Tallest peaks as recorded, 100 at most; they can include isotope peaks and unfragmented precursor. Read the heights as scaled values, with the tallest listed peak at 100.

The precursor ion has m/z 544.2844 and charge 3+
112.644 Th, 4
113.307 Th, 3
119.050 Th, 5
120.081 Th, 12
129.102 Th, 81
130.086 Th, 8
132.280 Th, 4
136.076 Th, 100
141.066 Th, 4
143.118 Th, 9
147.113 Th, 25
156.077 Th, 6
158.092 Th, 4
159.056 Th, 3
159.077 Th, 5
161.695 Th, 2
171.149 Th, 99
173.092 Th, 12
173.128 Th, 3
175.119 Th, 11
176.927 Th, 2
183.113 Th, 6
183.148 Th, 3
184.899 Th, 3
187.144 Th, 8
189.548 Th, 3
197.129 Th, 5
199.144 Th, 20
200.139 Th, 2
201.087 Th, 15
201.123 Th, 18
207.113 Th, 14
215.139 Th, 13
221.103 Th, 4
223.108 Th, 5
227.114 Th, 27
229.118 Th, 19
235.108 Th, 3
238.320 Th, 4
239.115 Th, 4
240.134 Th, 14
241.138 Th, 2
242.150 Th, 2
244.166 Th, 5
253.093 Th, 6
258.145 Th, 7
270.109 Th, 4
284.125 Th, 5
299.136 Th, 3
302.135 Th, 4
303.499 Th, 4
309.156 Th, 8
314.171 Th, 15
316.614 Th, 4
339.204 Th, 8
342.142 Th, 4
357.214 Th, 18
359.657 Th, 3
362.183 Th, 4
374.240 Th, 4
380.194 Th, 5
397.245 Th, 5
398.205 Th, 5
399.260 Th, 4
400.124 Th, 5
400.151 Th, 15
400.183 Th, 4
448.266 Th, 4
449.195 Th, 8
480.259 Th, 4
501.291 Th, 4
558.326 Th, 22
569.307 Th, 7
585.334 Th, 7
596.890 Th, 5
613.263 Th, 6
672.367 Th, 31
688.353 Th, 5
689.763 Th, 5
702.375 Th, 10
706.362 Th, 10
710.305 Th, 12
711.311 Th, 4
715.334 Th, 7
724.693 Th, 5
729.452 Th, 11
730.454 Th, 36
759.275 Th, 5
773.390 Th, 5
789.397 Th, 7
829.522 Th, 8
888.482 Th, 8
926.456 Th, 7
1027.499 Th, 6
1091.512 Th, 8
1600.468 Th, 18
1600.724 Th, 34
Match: VVDLITHM(ox)HKVDHA
Chance of being right: 0.99
Alternative assignments: nothing close
Chemical formula: C71H115N21O21S | Calculated monoisotopic mass: 1629.8297 Da | Mass error: +1.0 ppm | Matched intensity: 20% | Source protein: Glyceraldehyde-3-phosphate dehydrogenase (P20287) | Protein's organism: Schistosoma mansoni | Neutral mass: 1629.831 Da
Assignments:
171.149	a2
199.144	b2
227.114	y2
314.171	b3
342.142	y3
569.307	y5
688.353	y6-H2O
706.362	y6
789.397	y7-CH4SO
926.456	y8-CH4SO
1091.512	y9

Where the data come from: Taxon: Schistosoma mansoni. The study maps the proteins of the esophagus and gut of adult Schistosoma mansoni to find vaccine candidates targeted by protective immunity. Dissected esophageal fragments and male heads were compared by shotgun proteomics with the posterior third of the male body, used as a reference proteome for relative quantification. Conditions of this sample: material: esophageal fragment; time: adult, 45 days after mouse infection. The proteins underwent trypsin digestion.